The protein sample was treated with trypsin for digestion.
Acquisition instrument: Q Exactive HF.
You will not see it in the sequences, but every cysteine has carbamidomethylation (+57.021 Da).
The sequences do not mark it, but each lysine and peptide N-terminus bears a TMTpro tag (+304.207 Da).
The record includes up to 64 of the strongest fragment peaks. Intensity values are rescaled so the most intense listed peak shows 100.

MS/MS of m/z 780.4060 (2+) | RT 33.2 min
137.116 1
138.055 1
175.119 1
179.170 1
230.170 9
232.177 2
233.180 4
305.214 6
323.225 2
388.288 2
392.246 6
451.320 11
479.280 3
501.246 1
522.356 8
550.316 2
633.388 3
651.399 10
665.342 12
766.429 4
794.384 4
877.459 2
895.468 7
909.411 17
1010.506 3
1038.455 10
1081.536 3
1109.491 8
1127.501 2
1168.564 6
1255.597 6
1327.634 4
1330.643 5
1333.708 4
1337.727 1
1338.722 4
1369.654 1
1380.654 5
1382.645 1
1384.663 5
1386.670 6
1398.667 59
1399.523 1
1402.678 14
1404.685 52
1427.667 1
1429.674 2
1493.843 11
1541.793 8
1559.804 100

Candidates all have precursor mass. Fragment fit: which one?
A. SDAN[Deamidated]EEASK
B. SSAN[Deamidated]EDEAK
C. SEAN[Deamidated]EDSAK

B
Matched fragment ions of the b and y series: 4 for A, 15 for B and 6 for C.

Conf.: very strong
Fragment assignments: whole tag 305.21, b(1) 392.25, y(1) 451.32, b(2) 479.28, y(2) 522.36, b(3) 550.32, y(3)-H2O 633.39, y(3) 651.40, b(4) 665.34, y(4) 766.43, b(5) 794.38, y(5)-H2O 877.46, y(5) 895.47, b(6) 909.41, b(7) 1038.46, y(7) 1081.54, b(8) 1109.49, y(8) 1168.56, precursor 1559.80